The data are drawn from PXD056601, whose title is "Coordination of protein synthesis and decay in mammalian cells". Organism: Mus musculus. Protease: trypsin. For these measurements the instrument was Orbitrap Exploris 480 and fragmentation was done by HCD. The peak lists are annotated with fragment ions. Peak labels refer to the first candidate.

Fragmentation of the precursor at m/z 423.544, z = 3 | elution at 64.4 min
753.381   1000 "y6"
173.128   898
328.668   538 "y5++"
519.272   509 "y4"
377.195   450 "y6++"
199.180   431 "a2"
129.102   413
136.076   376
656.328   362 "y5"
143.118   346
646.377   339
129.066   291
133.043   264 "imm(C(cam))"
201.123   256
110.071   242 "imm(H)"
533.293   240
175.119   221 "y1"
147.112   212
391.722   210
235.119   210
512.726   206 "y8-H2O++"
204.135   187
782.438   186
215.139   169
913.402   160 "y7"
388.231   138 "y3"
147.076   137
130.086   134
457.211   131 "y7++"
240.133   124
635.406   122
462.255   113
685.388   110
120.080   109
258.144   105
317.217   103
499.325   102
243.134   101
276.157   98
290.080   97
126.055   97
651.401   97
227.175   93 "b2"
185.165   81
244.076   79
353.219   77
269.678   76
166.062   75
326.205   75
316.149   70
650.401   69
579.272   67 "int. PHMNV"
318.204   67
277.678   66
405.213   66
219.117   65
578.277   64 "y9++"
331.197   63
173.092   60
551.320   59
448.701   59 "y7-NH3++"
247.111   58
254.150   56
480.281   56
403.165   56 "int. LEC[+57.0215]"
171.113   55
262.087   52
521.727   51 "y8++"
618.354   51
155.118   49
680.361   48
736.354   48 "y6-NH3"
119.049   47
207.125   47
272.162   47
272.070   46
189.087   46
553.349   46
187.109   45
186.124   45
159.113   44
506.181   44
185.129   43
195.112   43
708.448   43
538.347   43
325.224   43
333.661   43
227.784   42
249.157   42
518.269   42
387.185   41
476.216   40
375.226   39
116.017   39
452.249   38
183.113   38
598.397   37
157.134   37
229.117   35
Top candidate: LLEC[+57.0215]PHMNVR
Certainty: confident, 99%
Formula: C53H89N17O15S2 | Theoretical neutral mass: 1267.6165 Da | Intensity explained: 37% | Backbone bonds with an ion: 8 of 9 | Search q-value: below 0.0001 | Protein: Importin-4 (Ipo4, Q8VI75) | Location: 706-715 | Species: Mus musculus | Observed mass: 1267.610 Da
Apparently also in the isolation window: M[+15.9949]KEIAEAYLGK, 3+, precursor 423.56. Ions: y1 147.11, y2 204.14, y3 317.22, y4 480.28, y5 551.32, y6 680.36